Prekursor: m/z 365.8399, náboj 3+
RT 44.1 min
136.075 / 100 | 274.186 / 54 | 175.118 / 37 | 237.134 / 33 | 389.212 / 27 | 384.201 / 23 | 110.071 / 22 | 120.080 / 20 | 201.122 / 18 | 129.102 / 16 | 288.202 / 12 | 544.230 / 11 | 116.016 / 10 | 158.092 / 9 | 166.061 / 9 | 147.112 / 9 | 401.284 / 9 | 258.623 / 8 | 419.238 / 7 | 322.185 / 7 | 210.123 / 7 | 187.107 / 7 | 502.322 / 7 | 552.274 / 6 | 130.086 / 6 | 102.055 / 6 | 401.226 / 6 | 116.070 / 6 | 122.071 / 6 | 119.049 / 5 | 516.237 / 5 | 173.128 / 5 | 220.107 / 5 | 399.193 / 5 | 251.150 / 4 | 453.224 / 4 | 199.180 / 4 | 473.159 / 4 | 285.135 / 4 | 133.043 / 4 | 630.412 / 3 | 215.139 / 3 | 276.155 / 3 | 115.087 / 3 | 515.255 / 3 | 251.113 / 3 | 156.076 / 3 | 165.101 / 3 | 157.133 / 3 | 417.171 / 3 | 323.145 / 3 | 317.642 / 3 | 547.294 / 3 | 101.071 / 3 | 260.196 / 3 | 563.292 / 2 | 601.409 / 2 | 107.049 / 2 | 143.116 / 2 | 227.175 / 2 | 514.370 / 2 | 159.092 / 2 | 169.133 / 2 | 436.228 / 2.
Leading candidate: VHFC(+57.02)YDVR
Confidence: very strong, 99%
Mods: carbamidomethylation on C4 | Theoretical neutral mass: 1094.4967 Da | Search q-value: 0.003 | Protein match: Osmosensitive cation channel TMEM63C (TMEM63C, Q9P1W3) | Residues: 253-260 | Order not fixed by the main ion series: V1-H2
Explained peaks: 110.071 is immonium H, 120.080 is immonium F, 133.043 is immonium C(cam), 136.075 is immonium Y, 158.092 is y1-NH3, 175.118 is y1, 237.134 is b2, 274.186 is y2, 285.135 is internal-HF, 384.201 is b3, 389.212 is y3, 516.237 is a4, 544.230 is b4, 552.274 is y4

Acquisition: Sample organism: Homo sapiens. Sample details: material: cells; treatment: bait: FLAG-S-USP46; extract: tandem affinity purification (anti-FLAG then S-protein). Proteins were subjected to digestion with trypsin. For these measurements the instrument was Q Exactive and fragmentation was done by HCD.